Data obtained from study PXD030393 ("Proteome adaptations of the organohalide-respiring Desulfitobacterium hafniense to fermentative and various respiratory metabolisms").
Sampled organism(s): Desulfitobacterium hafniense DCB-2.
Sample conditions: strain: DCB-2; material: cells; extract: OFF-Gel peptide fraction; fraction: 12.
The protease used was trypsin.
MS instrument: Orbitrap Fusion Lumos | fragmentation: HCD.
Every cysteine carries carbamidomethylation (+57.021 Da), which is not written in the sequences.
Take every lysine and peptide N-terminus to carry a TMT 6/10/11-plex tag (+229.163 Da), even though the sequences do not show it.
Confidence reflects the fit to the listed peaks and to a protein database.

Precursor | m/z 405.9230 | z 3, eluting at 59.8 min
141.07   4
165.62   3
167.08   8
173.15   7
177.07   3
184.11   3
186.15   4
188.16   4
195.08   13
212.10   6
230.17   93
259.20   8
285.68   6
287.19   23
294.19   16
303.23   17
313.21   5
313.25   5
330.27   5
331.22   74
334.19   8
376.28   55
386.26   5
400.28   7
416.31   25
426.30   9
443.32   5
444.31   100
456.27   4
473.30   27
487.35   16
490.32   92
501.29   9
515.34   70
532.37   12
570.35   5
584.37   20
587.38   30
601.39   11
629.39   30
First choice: TLANPNK
P(correct): 99%
Could also be: none
Precursor mass error: +6.8 ppm
Intensity explained: 81%
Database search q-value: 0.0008
From protein: Glycolate oxidase iron-sulfur subunit (Dhaf_4384, B8FVI7)
Location: 109-115
Protein's organism: Desulfitobacterium hafniense
Residues the ladder does not order: none
Peak assignments: 376.28 -> y1, 490.32 -> y2, 587.38 -> y3, 294.19 -> y3 2+, 331.22 -> b1, 444.31 -> b2, 515.34 -> b3, 629.39 -> b4, 473.30 -> y2-NH3, 570.35 -> y3-NH3, 285.68 -> y3-NH3 2+, 426.30 -> b2-H2O, 303.23 -> a1, 416.31 -> a2, 487.35 -> a3, 601.39 -> a4, 184.11 -> internal NP-CO, 212.10 -> internal NP, 230.17 -> whole tag